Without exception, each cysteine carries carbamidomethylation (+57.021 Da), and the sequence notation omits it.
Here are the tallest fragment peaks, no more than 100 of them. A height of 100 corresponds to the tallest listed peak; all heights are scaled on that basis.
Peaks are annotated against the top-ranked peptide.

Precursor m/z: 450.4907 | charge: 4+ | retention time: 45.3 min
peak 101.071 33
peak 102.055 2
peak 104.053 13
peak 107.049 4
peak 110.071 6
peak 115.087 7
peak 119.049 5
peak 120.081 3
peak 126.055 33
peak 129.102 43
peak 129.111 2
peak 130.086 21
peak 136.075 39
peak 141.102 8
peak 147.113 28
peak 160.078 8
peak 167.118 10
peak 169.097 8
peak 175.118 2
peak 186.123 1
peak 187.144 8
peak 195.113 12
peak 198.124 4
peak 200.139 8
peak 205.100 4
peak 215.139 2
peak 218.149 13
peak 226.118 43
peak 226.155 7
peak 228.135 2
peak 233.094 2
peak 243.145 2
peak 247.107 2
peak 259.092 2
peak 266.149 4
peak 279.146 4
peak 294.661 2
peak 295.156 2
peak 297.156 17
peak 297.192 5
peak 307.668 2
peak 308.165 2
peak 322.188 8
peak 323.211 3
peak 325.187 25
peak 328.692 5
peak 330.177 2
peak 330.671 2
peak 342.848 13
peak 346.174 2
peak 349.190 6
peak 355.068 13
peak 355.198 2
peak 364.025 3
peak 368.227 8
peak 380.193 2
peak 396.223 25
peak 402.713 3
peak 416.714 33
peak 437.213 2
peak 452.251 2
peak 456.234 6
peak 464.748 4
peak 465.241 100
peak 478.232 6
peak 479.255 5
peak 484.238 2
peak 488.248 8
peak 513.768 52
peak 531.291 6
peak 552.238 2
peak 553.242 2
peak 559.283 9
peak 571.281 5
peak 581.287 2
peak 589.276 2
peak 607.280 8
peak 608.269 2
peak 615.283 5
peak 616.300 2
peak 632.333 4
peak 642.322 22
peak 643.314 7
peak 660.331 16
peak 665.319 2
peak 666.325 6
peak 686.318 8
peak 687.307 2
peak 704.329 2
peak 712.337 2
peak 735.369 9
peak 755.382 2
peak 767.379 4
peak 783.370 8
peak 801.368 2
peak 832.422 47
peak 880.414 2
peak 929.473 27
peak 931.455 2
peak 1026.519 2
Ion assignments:
  101.071 immonium Q
  102.055 immonium E
  104.053 immonium M
  129.102 y1-18
  130.086 y1-17
  136.075 immonium Y
  141.102 a2
  147.113 y1
  167.118 int(PP-28)
  169.097 b2
  187.144 int(TI-28)
  195.113 int(PP)
  198.124 int(PQ-28)
  200.139 y2-18
  215.139 int(TI)
  218.149 y2
  226.118 int(PQ)
  226.155 int(PK)
  228.135 int(QV)
  259.092 int(EQ[Deamidated])
  279.146 b3-18
  297.156 b3
  325.187 int(PQV)
  342.848 y9(3+)
  349.190 y3
  355.198 int(PKE)
  368.227 a4
  396.223 b4
  416.714 y7(2+)
  452.251 int(PPKE)
  456.234 y8-18(2+)
  465.241 y8(2+)
  478.232 y4
  484.238 int(PKEQ[Deamidated])
  488.248 int(PQVY)
  513.768 y9(2+)
  531.291 a5
  559.283 b5
  607.280 y5
  615.283 int(PKEQ[Deamidated]M)
  642.322 b6-18
  643.314 b6-17
  660.331 b6
  686.318 int(PKEQ[Deamidated]MA)
  712.337 int(PPKEQ[Deamidated]M)
  735.369 y6
  832.422 y7
  929.473 y8
  1026.519 y9
Leading candidate: APQVYTIPPPKEQ[Deamidated]MAK
Conf.: 99%
Modified residues: deamidation on Q13
Chemical formula: C82H131N19O24S
Matched intensity: 79%
Cleavages seen: 14 of 15
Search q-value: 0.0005
Order not shown by the fragments: A1-P2

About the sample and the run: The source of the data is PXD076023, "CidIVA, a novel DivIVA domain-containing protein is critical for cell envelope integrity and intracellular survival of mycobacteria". Recorded for this sample: organism: Mycobacterium smegmatis; material: cell lysate immunoprecipitate; treatment: anti-FLAG pull-down; time: 12 h growth. Digested with trypsin. Spectra were recorded on orbitrap using HCD fragmentation.